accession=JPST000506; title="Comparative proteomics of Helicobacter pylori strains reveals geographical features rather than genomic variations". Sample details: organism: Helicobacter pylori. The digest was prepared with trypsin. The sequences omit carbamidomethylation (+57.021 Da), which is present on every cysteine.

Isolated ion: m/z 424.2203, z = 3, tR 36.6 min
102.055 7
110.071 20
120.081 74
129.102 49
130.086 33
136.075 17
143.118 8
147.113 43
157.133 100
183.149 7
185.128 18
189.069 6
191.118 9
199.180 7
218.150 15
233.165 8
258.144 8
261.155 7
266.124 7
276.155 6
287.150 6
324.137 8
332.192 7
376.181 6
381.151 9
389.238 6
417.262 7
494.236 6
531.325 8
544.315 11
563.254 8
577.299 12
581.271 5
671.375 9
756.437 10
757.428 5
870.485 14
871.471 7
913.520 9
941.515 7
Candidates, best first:
1. HQDLSLGMLEK [99%]
Modified residues: none | Precursor error: +0.3 ppm | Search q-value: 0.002 | Precursor neutral mass: 1269.639 Da
Fragment assignments: imm E 102.055, imm H 110.071, y1-H2O 129.102, y1-NH3 130.086, y1 147.113, y2-H2O 258.144, b2 266.124, y2 276.155, b3 381.151, y3 389.238, b4 494.236, b5-H2O 563.254, y5 577.299, b5 581.271